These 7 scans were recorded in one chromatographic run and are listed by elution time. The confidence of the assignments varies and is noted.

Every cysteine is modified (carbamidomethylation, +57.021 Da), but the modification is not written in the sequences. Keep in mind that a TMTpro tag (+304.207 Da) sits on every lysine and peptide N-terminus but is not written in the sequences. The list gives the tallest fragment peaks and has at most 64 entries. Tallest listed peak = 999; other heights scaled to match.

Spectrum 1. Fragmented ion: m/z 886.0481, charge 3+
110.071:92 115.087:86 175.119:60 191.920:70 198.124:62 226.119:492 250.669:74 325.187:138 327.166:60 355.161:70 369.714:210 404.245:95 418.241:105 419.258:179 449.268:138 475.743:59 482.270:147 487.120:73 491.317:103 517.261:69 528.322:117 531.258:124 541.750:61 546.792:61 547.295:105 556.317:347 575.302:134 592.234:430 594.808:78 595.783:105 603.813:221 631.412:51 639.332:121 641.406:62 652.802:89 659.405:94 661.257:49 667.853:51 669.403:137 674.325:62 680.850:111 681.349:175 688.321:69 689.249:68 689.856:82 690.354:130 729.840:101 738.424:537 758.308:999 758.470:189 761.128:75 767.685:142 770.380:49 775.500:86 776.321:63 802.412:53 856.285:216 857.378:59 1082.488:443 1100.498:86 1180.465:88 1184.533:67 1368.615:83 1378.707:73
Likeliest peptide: NHLS[Phospho]PQEGGATPQVPS[Phospho]PCCR
Confidence: 0.99
Precursor mass error: -2.7 ppm | Species: Mus musculus
Interpreted peaks:
- 110.071: imm H
- 175.119: y1
- 198.124: internal PQ-CO
- 226.119: internal PQ
- 325.187: internal PQV
- 327.166: internal TPQ
- 355.161: internal PQE
- 369.714: b4-H3PO4^2
- 418.241: b5-H3PO4^2
- 419.258: b1
- 482.270: b6-H3PO4^2
- 528.322: a2
- 531.258: b6^2
- 541.750: y9-H3PO4^2
- 546.792: b7-H3PO4^2
- 556.317: b2
- 575.302: b8-H3PO4^2
- 592.234: y4
- 595.783: b7^2
- 603.813: b9-H3PO4^2
- 639.332: b10-H3PO4^2
- 641.406: a3
- 652.802: b9^2
- 661.257: y5-H3PO4
- 669.403: b3
- 688.321: b10^2
- 689.856: b11-H3PO4^2
- 690.354: b11-H3PO4^2+i
- 729.840: b11-H2O^2
- 738.424: b4-H3PO4
- 758.308: y6-H3PO4
- 802.412: b13-H3PO4^2
- 856.285: y6
- 857.378: y7-H3PO4
- 1082.488: y9-H3PO4
- 1180.465: y9
- 1368.615: y13-H3PO4
- 1378.707: b11-H3PO4

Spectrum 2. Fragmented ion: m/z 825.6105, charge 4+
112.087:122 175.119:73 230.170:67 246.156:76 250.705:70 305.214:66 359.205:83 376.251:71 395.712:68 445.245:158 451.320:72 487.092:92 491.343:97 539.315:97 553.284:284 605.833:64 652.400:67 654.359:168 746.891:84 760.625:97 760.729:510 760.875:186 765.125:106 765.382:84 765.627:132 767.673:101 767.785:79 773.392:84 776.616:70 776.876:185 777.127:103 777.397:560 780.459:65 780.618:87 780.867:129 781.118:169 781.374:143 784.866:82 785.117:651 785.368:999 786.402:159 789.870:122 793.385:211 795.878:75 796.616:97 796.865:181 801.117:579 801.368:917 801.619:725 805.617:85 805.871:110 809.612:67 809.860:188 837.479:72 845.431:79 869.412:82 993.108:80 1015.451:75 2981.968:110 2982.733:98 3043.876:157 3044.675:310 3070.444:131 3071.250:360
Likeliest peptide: AYLQGVAEDRDY[Phospho]M[Oxidation]S[Phospho]DSEVSSTRPSR
Confidence: 0.85
Precursor mass error: -1.4 ppm | Species: Mus musculus
Interpreted peaks:
- 112.087: imm R-NH3
- 175.119: y1
- 305.214: tag ion
- 359.205: y3
- 376.251: b1
- 395.712: y7^2
- 445.245: y8^2
- 539.315: b2
- 553.284: y10^2
- 652.400: b3
- 773.392: y7-NH3
- 780.459: b4
- 801.117: prec-H3PO4^4
- 801.368: prec-H3PO4^4+i
- 801.619: prec-H3PO4^4+2i
- 809.612: prec-CH4SO^4
- 809.860: prec-CH4SO^4+i
- 837.479: b5

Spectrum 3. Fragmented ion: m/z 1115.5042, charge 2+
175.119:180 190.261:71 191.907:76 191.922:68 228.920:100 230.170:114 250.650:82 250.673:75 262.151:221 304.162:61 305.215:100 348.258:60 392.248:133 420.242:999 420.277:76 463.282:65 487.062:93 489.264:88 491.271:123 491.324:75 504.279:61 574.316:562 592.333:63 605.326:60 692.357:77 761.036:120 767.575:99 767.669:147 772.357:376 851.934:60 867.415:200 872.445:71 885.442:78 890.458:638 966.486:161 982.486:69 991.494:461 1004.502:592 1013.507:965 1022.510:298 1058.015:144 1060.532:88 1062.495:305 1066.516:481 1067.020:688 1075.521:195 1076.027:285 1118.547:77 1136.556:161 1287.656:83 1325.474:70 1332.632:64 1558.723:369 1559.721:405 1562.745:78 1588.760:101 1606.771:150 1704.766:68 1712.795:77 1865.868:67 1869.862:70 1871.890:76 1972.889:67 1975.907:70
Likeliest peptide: DAT[Phospho]PESCSLLPQNEER
Confidence: 0.99
Precursor mass error: -0.3 ppm | Species: Mus musculus
Interpreted peaks:
- 175.119: y1
- 304.162: y2
- 305.215: tag ion
- 392.248: a1
- 420.242: b1
- 463.282: a2
- 491.271: b2
- 574.316: b3-H3PO4
- 772.357: y6
- 885.442: y7
- 1066.516: prec-H3PO4^2
- 1067.020: prec-H3PO4^2+i
- 1332.632: y11
- 1558.723: y13
- 1559.721: y13+i
- 1712.795: y15-H3PO4

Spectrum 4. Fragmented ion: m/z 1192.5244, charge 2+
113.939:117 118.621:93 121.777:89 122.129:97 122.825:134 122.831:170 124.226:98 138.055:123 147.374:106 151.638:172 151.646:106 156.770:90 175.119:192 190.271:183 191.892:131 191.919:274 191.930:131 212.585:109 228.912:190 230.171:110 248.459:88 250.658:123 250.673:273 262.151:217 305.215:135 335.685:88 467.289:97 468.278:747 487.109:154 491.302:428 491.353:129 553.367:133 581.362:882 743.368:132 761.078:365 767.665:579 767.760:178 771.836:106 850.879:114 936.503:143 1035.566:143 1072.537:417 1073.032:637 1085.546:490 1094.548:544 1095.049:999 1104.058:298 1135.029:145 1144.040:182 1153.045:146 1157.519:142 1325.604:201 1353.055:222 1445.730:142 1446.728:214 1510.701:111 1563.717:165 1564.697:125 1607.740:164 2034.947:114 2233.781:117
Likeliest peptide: YLPEEVAHSDIS[Phospho]ETS[Phospho]SR
Confidence: 0.50
Other candidates: YLPEEVAHSDISET[Phospho]S[Phospho]SR [0.15]; YLPEEVAHSDIS[Phospho]ET[Phospho]SSR [0.10]; YLPEEVAHS[Phospho]DISETS[Phospho]SR [0.05]
Interpreted peaks, assuming the first:
- 175.119: y1
- 262.151: y2
- 305.215: tag ion
- 468.278: b1
- 553.367: a2
- 581.362: b2
- 936.503: b5
- 1035.566: b6
- 1445.730: b10
- 1446.728: b10+i

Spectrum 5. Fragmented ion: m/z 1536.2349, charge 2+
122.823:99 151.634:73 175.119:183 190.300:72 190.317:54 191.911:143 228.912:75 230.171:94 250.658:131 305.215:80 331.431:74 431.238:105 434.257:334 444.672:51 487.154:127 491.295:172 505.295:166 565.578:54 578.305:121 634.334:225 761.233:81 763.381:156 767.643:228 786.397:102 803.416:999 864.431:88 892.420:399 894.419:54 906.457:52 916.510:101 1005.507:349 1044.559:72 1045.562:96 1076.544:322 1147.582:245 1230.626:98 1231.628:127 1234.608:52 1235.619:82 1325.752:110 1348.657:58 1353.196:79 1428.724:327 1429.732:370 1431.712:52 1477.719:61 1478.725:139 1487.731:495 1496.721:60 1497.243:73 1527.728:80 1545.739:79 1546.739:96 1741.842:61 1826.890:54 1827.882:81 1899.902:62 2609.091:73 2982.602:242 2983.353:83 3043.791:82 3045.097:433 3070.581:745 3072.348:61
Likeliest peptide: EAEEELAASGGQS[Phospho]PTGEQIPQFQQR
Confidence: 0.90
Precursor mass error: +11.3 ppm | Species: Mus musculus
Interpreted peaks:
- 175.119: y1
- 305.215: tag ion
- 431.238: y3
- 434.257: b1
- 505.295: b2
- 578.305: y4
- 634.334: b3
- 763.381: b4
- 786.397: y6-NH3
- 803.416: y6
- 864.431: a5
- 892.420: b5
- 916.510: y7
- 1005.507: b6
- 1044.559: y8
- 1076.544: b7
- 1147.582: b8
- 1230.626: y10
- 1231.628: y10+i
- 1234.608: b9
- 1348.657: b11
- 1428.724: y12
- 1429.732: y12+i
- 1545.739: b13-H3PO4
- 1546.739: b13-H3PO4+i
- 1826.890: y17-H3PO4
- 1827.882: y17-H3PO4+i

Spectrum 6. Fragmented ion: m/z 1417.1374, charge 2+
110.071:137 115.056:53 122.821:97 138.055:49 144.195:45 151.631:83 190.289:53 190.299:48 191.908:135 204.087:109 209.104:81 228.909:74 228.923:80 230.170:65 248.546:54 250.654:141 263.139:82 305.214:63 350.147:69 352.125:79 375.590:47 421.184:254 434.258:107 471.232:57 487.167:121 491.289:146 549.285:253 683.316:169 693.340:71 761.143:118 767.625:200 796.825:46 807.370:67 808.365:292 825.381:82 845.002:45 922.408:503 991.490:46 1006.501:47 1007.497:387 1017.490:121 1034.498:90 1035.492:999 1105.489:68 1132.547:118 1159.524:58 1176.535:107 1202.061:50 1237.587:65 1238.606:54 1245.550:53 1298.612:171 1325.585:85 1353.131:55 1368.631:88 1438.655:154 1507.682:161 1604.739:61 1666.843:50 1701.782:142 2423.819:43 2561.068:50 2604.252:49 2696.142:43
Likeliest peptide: ENGSDNLPPS[Phospho]PGSGDQTLPDHAPF
Confidence: 0.85
Precursor mass error: +1.3 ppm | Species: Mus musculus
Interpreted peaks:
- 110.071: imm H
- 263.139: y2
- 305.214: tag ion
- 350.147: internal PDH
- 421.184: internal PDHA
- 434.258: b1
- 471.232: y4
- 683.316: y6
- 807.370: b5
- 1007.497: y9-H2O
- 1017.490: b7-NH3
- 1034.498: b7
- 1325.585: b23-H2O^2
- 1438.655: y14
- 1507.682: y15-H3PO4
- 1604.739: y16-H3PO4
- 1701.782: y17-H3PO4

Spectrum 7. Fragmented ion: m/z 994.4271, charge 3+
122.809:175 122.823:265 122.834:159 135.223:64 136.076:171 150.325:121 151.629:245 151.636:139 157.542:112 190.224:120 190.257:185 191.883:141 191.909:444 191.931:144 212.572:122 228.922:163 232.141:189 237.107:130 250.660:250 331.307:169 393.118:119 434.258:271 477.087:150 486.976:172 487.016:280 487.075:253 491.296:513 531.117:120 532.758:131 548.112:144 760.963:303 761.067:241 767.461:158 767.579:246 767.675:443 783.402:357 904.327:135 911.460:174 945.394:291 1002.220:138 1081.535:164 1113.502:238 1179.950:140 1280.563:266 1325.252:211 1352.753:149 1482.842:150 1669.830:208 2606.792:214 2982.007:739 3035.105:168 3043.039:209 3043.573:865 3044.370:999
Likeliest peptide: EWYQS[Phospho]TIPQSPS[Phospho]PAPDDQEEGR
Confidence: 0.30
Other candidates: EWYQS[Phospho]TIPQS[Phospho]PSPAPDDQEEGR [0.25]; EWYQSTIPQS[Phospho]PS[Phospho]PAPDDQEEGR [0.15]; EWYQST[Phospho]IPQSPS[Phospho]PAPDDQEEGR [0.10]
Interpreted peaks, assuming the first:
- 136.076: imm Y
- 232.141: y2
- 237.107: y4-NH3^2
- 434.258: b1
- 783.402: b3
- 911.460: b4
- 945.394: y8
- 1081.535: b6-H3PO4

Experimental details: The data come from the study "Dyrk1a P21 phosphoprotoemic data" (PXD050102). This one is from Mus musculus. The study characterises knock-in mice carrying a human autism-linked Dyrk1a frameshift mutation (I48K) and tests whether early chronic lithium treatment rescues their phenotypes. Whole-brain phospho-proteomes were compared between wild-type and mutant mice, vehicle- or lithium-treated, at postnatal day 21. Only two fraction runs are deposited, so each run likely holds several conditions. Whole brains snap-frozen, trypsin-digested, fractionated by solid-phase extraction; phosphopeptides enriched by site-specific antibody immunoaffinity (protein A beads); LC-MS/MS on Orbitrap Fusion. Sample details: material: whole brain; time: postnatal day 21; extract: phosphopeptide immunoaffinity enrichment. Digestion protease: trypsin. Instrument used: Orbitrap Fusion. Fragmentation used: HCD.